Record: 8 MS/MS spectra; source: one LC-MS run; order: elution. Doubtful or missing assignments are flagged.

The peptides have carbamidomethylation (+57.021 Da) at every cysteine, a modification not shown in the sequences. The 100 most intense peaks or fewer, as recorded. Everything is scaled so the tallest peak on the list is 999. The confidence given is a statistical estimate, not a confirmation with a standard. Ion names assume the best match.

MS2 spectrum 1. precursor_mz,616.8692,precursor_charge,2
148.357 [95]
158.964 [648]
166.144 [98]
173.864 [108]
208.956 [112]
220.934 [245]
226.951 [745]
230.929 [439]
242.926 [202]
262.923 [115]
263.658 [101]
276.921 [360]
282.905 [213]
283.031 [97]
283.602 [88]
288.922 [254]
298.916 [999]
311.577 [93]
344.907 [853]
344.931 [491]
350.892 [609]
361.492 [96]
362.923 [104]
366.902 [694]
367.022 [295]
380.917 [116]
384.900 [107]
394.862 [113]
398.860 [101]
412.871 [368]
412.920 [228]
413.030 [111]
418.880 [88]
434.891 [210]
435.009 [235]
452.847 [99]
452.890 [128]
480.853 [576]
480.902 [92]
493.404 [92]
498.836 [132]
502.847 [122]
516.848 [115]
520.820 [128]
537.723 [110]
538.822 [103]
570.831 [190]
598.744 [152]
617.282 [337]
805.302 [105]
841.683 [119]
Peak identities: -
Putative IDs: no peptide assigned
Neutral mass: 1231.724 Da

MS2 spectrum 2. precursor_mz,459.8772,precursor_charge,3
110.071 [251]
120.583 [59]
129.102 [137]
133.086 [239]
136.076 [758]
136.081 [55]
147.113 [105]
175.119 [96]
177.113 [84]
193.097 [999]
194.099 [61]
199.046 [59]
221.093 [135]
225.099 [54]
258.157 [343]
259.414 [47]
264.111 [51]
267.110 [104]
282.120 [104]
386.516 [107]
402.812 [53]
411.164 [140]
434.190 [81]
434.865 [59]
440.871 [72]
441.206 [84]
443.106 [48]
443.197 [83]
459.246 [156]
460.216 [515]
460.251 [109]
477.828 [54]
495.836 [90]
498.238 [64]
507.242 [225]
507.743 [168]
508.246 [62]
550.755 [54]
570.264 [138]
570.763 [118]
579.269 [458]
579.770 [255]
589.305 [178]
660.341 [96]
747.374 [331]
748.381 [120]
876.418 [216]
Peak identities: 147.113 (y1), 589.305 (y6), 660.341 (y7), 747.374 (y8), 876.418 (y9), 507.242 (y10^2), 550.755 (y11^2), 579.269 (y12^2), 386.516 (y12^3), 440.871 (y13^3), 221.093 (b2), 129.102 (y1-H2O), 498.238 (y10-H2O^2), 570.264 (y12-H2O^2), 193.097 (a2), 225.099 (int. SH), 264.111 (int. GSH-H2O), 267.110 (int. HE), 282.120 (int. GSH), 411.164 (int. GSHE), 110.071 (imm H), 136.076 (imm Y), 194.099 (a2 iso1), 441.206 (y13^3 iso1), 507.743 (y10^2 iso1), 508.246 (y10^2 iso2), 570.763 (y12-H2O^2 iso1), 579.770 (y12^2 iso1), 748.381 (y8 iso1)
Putative IDs:
- GYGSHESAGGRGDK, 99%
Formula: C55H84N20O22
Error: +2.1 ppm
Protein's organism: Glycine max
Neutral mass: 1376.610 Da
Order not fixed by the main ion series: G9-D13

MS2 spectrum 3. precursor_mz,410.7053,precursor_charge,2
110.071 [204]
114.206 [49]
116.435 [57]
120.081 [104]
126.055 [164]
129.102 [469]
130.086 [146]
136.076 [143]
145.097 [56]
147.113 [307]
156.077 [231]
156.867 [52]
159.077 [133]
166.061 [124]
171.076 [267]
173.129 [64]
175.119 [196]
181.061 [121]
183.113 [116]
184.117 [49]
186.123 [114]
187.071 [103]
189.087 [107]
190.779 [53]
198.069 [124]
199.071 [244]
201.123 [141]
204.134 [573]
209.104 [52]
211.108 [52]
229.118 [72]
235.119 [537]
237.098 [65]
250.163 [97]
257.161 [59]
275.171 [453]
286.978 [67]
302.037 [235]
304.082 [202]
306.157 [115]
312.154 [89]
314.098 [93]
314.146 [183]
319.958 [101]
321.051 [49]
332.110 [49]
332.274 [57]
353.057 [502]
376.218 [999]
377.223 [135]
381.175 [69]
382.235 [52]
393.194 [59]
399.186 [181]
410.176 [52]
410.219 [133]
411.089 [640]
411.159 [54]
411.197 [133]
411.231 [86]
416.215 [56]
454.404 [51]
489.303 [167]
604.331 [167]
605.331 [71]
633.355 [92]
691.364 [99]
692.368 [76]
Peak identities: 147.113 (y1), 204.134 (y2), 275.171 (y3), 376.218 (y4), 489.303 (y5), 604.331 (y6), 691.364 (y7), 332.110 (b3), 129.102 (y1-H2O), 130.086 (y1-NH3), 186.123 (y2-H2O), 257.161 (y3-H2O), 199.071 (b2-H2O), 314.098 (b3-H2O), 189.087 (a2), 377.223 (y4 iso1), 605.331 (y6 iso1), 692.368 (y7 iso1)
Putative IDs:
- ESDITAGK, 99%
Formula: C33H57N9O15
Error: -1.7 ppm
Neutral mass: 819.396 Da
Order not fixed by the main ion series: none

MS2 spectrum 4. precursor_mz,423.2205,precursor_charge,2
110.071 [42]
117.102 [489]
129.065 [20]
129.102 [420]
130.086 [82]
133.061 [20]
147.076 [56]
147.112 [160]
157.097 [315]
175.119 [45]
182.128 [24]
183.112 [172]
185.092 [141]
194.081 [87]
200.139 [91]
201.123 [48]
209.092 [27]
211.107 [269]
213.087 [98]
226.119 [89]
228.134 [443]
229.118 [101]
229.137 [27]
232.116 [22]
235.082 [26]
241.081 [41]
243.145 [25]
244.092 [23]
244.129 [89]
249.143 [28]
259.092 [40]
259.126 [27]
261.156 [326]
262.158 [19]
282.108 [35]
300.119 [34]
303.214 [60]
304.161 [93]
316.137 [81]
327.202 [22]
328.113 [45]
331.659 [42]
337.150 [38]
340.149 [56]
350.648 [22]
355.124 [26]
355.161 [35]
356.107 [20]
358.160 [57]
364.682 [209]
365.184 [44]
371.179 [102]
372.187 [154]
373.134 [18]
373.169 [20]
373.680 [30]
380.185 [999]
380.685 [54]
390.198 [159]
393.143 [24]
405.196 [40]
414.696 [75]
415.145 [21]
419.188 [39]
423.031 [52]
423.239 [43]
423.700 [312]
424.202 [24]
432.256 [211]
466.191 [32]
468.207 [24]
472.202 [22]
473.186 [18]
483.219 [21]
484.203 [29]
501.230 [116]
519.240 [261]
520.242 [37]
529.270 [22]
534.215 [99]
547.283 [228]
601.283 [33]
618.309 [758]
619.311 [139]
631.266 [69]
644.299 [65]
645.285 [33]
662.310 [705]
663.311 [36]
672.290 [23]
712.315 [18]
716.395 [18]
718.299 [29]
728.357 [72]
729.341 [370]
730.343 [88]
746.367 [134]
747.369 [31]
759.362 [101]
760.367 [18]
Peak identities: 147.112 (y1), 261.156 (y2), 390.198 (y3), 519.240 (y4), 618.309 (y5), 746.367 (y6), 228.134 (b2), 327.202 (b3), 129.102 (y1-H2O), 130.086 (y1-NH3), 243.145 (y2-H2O), 244.129 (y2-NH3), 372.187 (y3-H2O), 373.169 (y3-NH3), 501.230 (y4-H2O), 601.283 (y5-NH3), 728.357 (y6-H2O), 729.341 (y6-NH3), 364.682 (y6-H2O^2), 211.107 (b2-NH3), 200.139 (a2), 340.149 (int. VEE-H2O), 355.124 (int. EEN-H2O), 358.160 (int. VEE), 373.134 (int. EEN), 472.202 (int. VEEN), 229.137 (b2 iso1), 262.158 (y2 iso1), 365.184 (y6-H2O^2 iso1), 520.242 (y4 iso1), 619.311 (y5 iso1), 730.343 (y6-NH3 iso1), 747.369 (y6 iso1)
Putative IDs:
- VQVEENK, 98%
Formula: C35H60N10O14
Error: -3.1 ppm
Protein's organism: Glycine max
Neutral mass: 844.426 Da
Order not fixed by the main ion series: none

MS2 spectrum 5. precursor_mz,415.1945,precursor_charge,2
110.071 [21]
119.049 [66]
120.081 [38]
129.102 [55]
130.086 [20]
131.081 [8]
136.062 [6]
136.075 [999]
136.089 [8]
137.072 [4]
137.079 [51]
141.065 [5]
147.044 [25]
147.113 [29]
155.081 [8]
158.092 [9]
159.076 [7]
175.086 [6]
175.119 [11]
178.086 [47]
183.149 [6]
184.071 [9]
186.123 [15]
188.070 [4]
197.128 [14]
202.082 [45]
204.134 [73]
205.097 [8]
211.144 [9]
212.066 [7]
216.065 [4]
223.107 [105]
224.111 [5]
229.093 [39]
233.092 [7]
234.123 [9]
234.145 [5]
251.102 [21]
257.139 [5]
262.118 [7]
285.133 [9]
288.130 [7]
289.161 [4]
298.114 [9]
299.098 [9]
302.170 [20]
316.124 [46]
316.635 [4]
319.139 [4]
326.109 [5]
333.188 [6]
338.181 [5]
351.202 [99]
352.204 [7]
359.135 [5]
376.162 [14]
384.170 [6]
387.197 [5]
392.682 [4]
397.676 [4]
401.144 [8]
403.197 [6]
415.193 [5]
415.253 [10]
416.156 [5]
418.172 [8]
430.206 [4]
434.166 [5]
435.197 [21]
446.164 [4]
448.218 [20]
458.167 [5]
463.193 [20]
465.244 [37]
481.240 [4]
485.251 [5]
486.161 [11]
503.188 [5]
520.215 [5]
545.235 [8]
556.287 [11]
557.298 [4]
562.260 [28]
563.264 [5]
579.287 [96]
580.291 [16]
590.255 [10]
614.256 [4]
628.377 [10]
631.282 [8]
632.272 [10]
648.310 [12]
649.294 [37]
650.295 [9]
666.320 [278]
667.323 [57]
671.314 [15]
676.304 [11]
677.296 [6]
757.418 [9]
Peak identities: 147.113 (y1), 351.202 (y3), 465.244 (y4), 666.320 (y6), 129.102 (y1-H2O), 130.086 (y1-NH3), 448.218 (y4-NH3), 648.310 (y6-H2O), 649.294 (y6-NH3), 415.193 (p^2), 184.071 (int. NS-H2O), 202.082 (int. NS), 205.097 (int. GF), 298.114 (int. NSN-H2O), 316.124 (int. NSN), 319.139 (int. NGF), 120.081 (imm F), 136.075 (imm Y), 137.079 (imm Y iso1), 352.204 (y3 iso1), 650.295 (y6-NH3 iso1), 667.323 (y6 iso1)
Putative IDs:
- YNSNGFK, 80%
Neutral mass: 828.374 Da

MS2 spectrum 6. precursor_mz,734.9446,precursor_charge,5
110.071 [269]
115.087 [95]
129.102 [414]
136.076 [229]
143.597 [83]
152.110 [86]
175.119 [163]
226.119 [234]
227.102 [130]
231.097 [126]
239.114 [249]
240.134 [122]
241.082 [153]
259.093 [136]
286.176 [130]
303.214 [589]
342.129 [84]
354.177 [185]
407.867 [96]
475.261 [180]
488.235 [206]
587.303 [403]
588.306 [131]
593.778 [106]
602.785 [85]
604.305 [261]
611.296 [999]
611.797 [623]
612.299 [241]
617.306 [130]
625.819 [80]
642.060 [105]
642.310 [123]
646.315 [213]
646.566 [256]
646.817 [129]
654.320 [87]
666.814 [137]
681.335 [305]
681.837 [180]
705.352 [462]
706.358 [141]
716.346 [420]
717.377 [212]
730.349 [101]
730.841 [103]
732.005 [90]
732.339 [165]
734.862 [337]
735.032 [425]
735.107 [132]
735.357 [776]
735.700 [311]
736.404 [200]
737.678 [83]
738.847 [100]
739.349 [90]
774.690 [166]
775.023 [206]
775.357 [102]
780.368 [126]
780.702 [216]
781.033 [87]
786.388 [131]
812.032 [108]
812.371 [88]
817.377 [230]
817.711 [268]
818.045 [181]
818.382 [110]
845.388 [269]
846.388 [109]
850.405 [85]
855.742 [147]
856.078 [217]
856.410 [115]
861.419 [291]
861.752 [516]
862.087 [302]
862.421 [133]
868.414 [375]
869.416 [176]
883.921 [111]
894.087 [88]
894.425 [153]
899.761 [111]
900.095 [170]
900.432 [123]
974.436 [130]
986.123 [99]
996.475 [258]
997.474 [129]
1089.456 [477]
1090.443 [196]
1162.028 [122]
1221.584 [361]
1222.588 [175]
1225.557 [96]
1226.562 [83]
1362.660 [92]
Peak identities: -
Putative IDs: none found
Neutral mass: 3669.687 Da

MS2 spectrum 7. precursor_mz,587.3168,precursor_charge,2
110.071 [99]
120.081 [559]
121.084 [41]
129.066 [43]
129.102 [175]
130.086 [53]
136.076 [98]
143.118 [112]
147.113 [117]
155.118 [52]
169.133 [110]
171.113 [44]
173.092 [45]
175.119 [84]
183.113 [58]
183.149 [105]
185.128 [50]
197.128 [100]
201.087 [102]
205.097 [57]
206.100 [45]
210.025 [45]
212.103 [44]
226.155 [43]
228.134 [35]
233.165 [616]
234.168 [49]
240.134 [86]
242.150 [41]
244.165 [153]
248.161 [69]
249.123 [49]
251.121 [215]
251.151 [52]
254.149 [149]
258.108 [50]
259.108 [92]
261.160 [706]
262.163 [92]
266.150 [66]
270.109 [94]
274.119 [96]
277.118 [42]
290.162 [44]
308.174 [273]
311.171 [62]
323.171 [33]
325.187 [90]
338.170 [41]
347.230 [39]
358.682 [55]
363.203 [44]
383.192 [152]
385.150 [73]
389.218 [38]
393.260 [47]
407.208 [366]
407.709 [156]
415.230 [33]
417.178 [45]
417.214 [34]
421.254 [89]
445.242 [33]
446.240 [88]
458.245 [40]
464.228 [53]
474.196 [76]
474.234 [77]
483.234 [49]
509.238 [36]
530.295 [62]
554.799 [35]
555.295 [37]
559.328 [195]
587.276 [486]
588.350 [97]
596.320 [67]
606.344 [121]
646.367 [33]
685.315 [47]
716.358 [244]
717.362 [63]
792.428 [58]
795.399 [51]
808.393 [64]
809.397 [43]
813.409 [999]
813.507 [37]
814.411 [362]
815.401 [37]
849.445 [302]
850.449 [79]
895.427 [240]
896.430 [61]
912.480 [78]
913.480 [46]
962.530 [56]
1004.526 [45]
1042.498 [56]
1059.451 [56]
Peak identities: 147.113 (y1), 248.161 (y2), 347.230 (y3), 606.344 (y6), 792.428 (y7), 849.445 (y8), 962.530 (y9), 530.295 (y10^2), 212.103 (b2), 325.187 (b3), 129.102 (y1-H2O), 130.086 (y1-NH3), 850.449 (y8 iso1)
Putative IDs:
- NPIGWSTAVTK, 90%
Formula: C53H84N14O16
Error: +0.1 ppm
Protein's organism: Glycine max
Neutral mass: 1172.619 Da
Order not fixed by the main ion series: S6-A8

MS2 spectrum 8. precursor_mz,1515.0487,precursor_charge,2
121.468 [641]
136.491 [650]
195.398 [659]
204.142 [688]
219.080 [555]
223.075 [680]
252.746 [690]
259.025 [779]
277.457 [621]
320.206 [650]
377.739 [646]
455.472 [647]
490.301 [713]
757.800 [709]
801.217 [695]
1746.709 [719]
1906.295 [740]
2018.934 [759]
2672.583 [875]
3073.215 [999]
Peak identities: -
Putative IDs: no reliable match
Neutral mass: 3028.083 Da

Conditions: Conditions of this sample: organism: Glycine max; material: soybean protein isolate; extract: alkaline extraction, acid precipitation, soluble at pH 7.2, ultrafiltration 3 kDa. enzyme=trypsin. Recorded with HCD fragmentation (instrument: Orbitrap Exploris 480).